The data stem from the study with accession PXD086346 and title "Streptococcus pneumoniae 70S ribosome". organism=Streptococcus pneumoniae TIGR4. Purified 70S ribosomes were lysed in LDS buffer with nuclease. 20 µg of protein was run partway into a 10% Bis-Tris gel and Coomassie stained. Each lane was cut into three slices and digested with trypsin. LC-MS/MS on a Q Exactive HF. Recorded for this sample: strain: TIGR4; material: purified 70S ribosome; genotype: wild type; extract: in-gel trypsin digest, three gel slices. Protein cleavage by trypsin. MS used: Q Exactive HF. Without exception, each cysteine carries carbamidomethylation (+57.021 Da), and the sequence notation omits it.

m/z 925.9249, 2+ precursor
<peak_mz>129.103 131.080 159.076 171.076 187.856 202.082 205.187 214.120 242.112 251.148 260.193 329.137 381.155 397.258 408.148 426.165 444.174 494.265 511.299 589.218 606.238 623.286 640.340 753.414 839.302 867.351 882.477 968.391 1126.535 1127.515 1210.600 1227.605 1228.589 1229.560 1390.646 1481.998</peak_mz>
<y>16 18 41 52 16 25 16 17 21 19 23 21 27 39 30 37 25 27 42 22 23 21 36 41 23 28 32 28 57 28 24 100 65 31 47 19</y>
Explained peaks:
y2 +IK 260.193
y3 +H 397.258
y4 +N 511.299
y5 +E 640.340
y6 +I 753.414
y7 +E 882.477
y9 +DE 1126.535
y10 +T 1227.605
y11 +Y 1390.646
b2 +TG 159.076
y1-H2O 129.103
y4-NH3 494.265
b3-H2O 242.112
b5-NH3 444.174
a2 131.080
SN internal 202.082
HI internal 251.148
ID: TGTSNYTDEEIENHIK (prob. 99%)
PTMs: none; Chemical formula: C77H119N21O32; Calculated monoisotopic mass: 1849.8330 Da; Intensity explained: 54%; Cleavages seen: 10 of 15; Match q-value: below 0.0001; Protein's organism: Streptococcus pneumoniae; Neutral mass: 1849.835 Da